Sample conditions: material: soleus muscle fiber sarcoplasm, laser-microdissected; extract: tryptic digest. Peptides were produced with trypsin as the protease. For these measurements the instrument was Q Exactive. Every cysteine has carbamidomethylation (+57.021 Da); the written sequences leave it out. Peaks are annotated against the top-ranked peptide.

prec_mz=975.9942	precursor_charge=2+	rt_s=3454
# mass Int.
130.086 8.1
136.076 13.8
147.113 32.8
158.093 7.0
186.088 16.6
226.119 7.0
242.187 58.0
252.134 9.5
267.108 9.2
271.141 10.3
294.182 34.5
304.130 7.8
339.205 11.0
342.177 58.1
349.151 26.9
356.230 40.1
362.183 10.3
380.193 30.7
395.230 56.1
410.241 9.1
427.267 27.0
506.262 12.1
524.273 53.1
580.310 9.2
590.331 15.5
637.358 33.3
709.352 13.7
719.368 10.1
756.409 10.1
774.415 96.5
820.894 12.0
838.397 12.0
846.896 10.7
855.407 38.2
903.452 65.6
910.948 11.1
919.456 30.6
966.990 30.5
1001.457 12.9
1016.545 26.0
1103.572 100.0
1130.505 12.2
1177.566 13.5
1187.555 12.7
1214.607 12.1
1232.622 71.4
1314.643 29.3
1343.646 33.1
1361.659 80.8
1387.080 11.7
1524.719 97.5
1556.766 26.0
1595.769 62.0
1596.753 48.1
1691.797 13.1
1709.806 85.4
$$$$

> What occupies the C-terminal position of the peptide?
Lysine, written K.

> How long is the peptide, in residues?
The peptide has 16 residues.

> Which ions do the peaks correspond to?
y(1) 147.113, y(2) 294.182, y(3) 395.230, y(4) 524.273, y(5) 637.358, y(6) 774.415, y(7) 903.452, y(8) 1016.545, y(9) 1103.572, y(10) 1232.622, y(11) 1361.659, y(12) 1524.719, y(13) 1595.769, y(14) 1709.806, y(14) 2+ 855.407, y(15) 2+ 919.456, b(2) 242.187, b(3) 356.230, b(4) 427.267, b(5) 590.331, b(6) 719.368, b(10) 1177.566, b(11) 1314.643, b(13) 1556.766, y(1)-NH3 130.086, y(4)-H2O 506.262, y(6)-H2O 756.409, y(10)-H2O 1214.607, y(11)-H2O 1343.646, y(14)-H2O 1691.797, y(14)-NH3 2+ 846.896, y(15)-NH3 2+ 910.948, b(3)-NH3 339.205, b(4)-NH3 410.241, b(14)-NH3 2+ 820.894, precursor-H2O 2+ 966.990, int. NA-CO 158.093, int. NA 186.088, int. EH 267.108, int. NAY 349.151, int. LEH-H2O 362.183, int. LEH 380.193, immonium Y 136.076

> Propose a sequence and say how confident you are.
LKNAYEESLEHLETFK
Probability: 0.99

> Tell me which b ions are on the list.
b2, b3, b4, b5, b6, b10, b11 and b13.

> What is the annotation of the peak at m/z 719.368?
m/z 719.368 = b(6); the first 6 residues (LKNAYE), charge 1+.

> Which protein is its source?
Myosin-6 (Myh6, Q02566), residues 1486 to 1501; it is shared, with other genes numbering 1.

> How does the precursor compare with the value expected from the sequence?
The calculated value is m/z 975.9940, and the resulting error is +0.2 ppm.